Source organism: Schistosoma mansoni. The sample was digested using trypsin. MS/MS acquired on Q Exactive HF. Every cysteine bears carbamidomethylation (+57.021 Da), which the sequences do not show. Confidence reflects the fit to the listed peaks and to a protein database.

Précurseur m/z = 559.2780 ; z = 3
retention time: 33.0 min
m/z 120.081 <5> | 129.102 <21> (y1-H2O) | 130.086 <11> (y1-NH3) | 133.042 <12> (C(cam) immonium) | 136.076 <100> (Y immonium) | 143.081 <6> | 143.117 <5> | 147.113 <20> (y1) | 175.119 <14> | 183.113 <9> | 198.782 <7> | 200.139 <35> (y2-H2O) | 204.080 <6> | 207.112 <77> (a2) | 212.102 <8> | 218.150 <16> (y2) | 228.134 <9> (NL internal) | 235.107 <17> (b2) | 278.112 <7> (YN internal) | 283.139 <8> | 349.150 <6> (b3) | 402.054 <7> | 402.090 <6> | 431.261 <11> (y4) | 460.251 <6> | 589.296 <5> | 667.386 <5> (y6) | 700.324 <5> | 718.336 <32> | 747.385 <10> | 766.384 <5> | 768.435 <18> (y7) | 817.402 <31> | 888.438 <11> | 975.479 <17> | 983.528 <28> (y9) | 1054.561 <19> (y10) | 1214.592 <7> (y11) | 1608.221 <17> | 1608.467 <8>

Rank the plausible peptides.
AYNLCASQTHVNVAK [0.99]
Further peaks fit a co-eluting peptide: AASAVEELGDR, 2+, precursor 559.28. Ions: 143.081 b2 | 175.119 y1 | 460.251 y4 | 589.296 y5 | 718.336 y6 | 817.402 y7 | 888.438 y8